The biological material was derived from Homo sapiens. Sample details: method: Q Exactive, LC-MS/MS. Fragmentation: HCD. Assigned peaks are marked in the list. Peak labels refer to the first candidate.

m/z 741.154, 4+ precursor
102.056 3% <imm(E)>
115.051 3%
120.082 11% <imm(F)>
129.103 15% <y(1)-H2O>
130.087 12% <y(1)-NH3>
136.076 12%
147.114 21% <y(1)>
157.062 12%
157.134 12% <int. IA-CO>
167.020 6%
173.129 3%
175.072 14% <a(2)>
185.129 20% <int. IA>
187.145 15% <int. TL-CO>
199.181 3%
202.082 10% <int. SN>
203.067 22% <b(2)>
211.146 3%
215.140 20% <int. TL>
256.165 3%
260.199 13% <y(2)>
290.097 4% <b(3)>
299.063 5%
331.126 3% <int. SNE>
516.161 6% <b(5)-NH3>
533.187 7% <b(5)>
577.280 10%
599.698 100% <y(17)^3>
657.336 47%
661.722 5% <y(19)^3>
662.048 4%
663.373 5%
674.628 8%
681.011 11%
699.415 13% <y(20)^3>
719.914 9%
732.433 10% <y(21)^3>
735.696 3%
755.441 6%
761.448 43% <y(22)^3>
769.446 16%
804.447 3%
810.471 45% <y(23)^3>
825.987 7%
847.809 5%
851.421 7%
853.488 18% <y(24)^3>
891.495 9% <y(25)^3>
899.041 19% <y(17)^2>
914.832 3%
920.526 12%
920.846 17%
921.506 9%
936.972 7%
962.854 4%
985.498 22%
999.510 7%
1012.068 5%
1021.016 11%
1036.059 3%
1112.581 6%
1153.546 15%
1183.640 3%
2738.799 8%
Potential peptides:
1. SDSNEFSVIADPRGNTLGRGTTITLVLK, 0.90
Elemental formula: C127H213N37O44
Monoisotopic mass: 2960.5567 Da
Matched intensity: 59%
Bonds covered: 11 of 27
Protein match: Endoplasmin (HSP90B1, P14625)
Protein positions: 225-252
Species: Homo sapiens
Measured neutral mass: 2960.587 Da
Stretches of unproven order: S1-D2, A10-D11, P12-V26